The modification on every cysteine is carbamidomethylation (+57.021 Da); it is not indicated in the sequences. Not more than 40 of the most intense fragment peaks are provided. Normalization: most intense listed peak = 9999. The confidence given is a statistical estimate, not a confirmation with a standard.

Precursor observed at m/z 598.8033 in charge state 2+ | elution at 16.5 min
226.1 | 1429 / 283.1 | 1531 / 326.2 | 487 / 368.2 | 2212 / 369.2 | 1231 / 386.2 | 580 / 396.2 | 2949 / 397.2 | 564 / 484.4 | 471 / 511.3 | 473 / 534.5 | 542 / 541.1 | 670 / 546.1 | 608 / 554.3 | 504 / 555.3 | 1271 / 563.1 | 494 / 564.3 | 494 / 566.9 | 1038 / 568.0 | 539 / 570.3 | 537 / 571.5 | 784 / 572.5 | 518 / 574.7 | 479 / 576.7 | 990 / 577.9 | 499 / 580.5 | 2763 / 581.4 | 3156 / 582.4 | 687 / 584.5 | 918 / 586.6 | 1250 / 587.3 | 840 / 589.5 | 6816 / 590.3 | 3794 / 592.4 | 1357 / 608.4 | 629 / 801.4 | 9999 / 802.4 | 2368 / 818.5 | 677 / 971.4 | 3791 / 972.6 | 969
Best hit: PQGLPDQQASR
Reliability: high
Formula: C49H81N17O18
Calculated mass: 1195.5945 Da
Backbone bonds with an ion: 4 of 10
Cleavage: one end was not made by the enzyme
Order not shown by the fragments: P1-Q2, P5-D6, Q7-R11
Peak identities: 226.1 is b2; 283.1 is b3; 368.2 is a4; 396.2 is b4; 397.2 is b4 M+1; 608.4 is b6; 801.4 is y7; 802.4 is y7 M+1; 971.4 is y9; 972.6 is y9 M+1

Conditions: Sample conditions: run type: standard; material: synthetic tryptic peptide pool. Note that the data were acquired on Orbitrap Fusion ETD with CID fragmentation. The fragment scans are low resolution (about ±0.5 m/z). These are synthetic peptides, not a digest.